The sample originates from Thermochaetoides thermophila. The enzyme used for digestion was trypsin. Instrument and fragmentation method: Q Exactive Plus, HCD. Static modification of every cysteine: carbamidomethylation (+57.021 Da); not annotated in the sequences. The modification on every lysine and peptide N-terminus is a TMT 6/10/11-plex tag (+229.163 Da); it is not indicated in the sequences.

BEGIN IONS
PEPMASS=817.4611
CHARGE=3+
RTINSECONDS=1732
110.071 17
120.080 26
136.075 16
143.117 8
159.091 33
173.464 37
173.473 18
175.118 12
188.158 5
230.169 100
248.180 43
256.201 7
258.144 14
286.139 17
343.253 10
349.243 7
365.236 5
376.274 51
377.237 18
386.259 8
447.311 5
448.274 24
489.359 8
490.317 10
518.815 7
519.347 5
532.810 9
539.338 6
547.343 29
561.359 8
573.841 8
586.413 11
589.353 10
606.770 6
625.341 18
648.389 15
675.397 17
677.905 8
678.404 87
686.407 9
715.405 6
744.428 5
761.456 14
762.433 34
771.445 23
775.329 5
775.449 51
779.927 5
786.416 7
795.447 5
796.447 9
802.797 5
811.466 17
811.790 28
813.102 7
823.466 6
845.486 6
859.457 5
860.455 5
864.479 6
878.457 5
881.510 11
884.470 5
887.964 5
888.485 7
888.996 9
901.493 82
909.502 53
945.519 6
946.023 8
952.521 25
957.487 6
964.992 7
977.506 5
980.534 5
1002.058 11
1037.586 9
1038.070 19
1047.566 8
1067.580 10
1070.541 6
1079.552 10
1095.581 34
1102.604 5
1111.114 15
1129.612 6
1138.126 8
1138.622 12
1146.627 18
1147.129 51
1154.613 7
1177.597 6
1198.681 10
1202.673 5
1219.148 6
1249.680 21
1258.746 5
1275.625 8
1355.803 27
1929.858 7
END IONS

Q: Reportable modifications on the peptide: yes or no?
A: No, nothing to report.

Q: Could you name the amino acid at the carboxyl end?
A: The residue is lysine (K).

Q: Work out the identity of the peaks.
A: y1 (376.274), y2 (490.317), y3 (561.359), y4 (675.397), y6 (901.493), y7 (1258.746), y8 (1355.803), y8 2+ (678.404), y9 2+ (771.445), y12 2+ (952.521), y13 2+ (1002.058), b1 (377.237), b2 (448.274), b3 (547.343), b4 (648.389), b5 (762.433), b6 (909.502), b7 (1095.581), b9 2+ (775.449), b12 2+ (945.519), y6-NH3 (884.470), b5-H2O (744.428), a1 (349.243), a3 (519.347), a6 (881.510), a7 (1067.580), parent-H2O 3+ (811.466), parent-NH3 3+ (811.790), imm(F) (120.080), imm(W) (159.091), intact tag (230.169), b12 2+ isotope (946.023)

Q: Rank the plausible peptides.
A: FAVTNFWPKPENANK, 99%

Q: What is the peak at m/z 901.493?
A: m/z 901.493 is due to y6, that is, the last 6 residues (PENANK), charge 1+.

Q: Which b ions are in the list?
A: b1, b2, b3, b4, b5, b6, b7, b9 and b12.